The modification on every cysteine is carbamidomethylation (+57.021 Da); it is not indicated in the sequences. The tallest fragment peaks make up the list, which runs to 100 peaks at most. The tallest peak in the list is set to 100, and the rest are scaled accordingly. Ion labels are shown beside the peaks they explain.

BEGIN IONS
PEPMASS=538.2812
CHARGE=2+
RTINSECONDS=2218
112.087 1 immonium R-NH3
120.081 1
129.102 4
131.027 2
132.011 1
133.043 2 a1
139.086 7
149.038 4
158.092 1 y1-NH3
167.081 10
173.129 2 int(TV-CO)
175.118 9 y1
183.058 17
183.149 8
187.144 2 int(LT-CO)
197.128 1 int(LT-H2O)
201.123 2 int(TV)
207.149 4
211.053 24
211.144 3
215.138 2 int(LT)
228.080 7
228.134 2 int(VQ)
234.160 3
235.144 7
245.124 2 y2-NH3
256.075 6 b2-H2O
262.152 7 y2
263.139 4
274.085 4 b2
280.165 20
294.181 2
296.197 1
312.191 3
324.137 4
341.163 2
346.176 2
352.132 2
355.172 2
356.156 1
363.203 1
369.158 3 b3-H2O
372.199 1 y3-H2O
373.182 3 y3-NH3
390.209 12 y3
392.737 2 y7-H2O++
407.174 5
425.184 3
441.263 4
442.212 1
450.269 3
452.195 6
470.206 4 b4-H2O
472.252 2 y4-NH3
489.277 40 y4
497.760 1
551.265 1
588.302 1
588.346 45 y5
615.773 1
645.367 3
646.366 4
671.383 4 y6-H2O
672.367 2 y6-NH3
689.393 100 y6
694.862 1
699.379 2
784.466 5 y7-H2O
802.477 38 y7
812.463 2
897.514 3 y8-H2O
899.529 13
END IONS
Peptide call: CP[Oxidation]LTVVQSR
Match confidence: 90%
PTMs: oxidation on P2
Chemical formula: C44H78N14O15S
Error: -1.2 ppm
Matched intensity: 61%
Cleavages seen: 7 of 8
Observed mass: 1074.548 Da
Order not shown by the fragments: C1-P2

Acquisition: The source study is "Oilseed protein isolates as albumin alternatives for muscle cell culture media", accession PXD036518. Protease: trypsin. For these measurements the instrument was Orbitrap Exploris 480 and fragmentation was done by HCD.